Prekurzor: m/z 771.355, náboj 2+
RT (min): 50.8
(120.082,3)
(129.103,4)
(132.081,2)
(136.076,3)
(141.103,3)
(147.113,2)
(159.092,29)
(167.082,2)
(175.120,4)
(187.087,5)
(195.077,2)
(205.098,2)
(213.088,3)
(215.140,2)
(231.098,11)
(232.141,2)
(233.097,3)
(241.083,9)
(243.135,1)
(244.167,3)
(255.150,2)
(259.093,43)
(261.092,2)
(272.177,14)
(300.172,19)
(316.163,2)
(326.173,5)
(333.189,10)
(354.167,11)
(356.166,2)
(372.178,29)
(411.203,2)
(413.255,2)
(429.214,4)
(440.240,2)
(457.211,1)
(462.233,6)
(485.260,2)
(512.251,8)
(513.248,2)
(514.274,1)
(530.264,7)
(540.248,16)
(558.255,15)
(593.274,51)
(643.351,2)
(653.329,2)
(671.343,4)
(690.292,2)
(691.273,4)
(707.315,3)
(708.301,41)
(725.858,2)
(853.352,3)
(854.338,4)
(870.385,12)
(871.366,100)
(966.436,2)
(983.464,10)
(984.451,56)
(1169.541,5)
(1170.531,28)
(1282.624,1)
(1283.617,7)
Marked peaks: 175.120: y_1 +R | 232.141: y_2 +G | 333.189: y_3 +T | 462.233: y_4 +E | 593.274: y_5 +M | 708.301: y_6 +N(+0.98) | 871.366: y_7 +Y | 984.451: y_8 +I | 1170.531: y_9 +W | 1283.617: y_10 +L | 259.093: b_2 +EE | 372.178: b_3 +L | 558.255: b_4 +W | 671.343: b_5 +I | 316.163: y_3-NH3 | 690.292: y_6-H2O | 691.273: y_6-NH3 | 853.352: y_7-H2O | 854.338: y_7-NH3 | 966.436: y_8-H2O | 241.083: b_2-H2O | 354.167: b_3-H2O | 540.248: b_4-H2O | 653.329: b_5-H2O | 231.098: a_2 | 530.264: a_4 | 643.351: a_5 | 215.140: int EL-CO | 233.097: int ME-CO | 243.135: int EL | 261.092: int ME | 272.177: int LW-CO | 300.172: int LW | 411.203: int ELW-H2O | 413.255: int LWI | 429.214: int ELW | 136.076: Imm-Y | 159.092: Imm-W
Leading candidate: EELWIYN(+0.98)METGR
Certainty: 99%
Next best: -
Chemical formula: C68H100N16O23S
Calculated monoisotopic mass: 1540.6868 Da
Protein match: Kelch domain-containing protein 2 (KLHDC2, Q9Y2U9)
Organism: Homo sapiens

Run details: The sample was sourced from Homo sapiens. Digested with trypsin. Spectra were acquired by HCD fragmentation.